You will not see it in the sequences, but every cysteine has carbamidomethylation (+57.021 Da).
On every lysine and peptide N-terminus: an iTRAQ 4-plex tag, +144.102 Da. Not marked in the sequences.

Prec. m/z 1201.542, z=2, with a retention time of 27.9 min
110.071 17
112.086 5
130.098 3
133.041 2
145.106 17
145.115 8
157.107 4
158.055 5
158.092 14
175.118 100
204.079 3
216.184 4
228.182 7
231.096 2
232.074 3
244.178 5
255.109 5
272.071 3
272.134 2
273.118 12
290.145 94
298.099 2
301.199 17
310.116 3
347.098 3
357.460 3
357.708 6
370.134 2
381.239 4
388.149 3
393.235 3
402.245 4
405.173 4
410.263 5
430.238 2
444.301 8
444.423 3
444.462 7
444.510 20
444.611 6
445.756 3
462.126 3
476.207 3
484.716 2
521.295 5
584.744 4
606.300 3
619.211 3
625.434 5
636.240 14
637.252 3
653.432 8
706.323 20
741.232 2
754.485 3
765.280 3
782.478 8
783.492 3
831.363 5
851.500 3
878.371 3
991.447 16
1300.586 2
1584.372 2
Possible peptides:
  VHKECCHGDLLECADDR [near certain]
Mods: only the fixed ones
Calculated monoisotopic mass: 2401.0817 Da
Bonds covered: 12 of 16
Organism: Bos taurus
Residues whose order the peaks leave open: C5-D9
Peak assignments: 110.071: immonium H, 112.086: immonium R-NH3, 157.107: y1-H2O, 158.092: y1-NH3, 175.118: y1, 204.079: int CA-CO, 216.184: a1, 232.074: int CA, 244.178: b1, 272.134: y2-H2O, 273.118: y2-NH3, 290.145: y2, 310.116: int HGD, 347.098: int CAD, 381.239: b2, 388.149: y3-NH3, 402.245: int KE, 405.173: y3, 410.263: int HK, 462.126: int CADD, 476.207: y4, 619.211: y5-NH3, 625.434: a3, 636.240: y5, 653.432: b3, 706.323: b9(2+), 765.280: y6, 782.478: b4, 878.371: y7, 991.447: y8

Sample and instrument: organism=Homo sapiens. Conditions of this sample: strain: HCT116; material: cells; health: colorectal cancer; itraq mix: metastatic clone (116, 117) vs non-metastatic parent clone (114, 115). Proteolysis was carried out with trypsin. Instrument: LTQ Orbitrap Velos.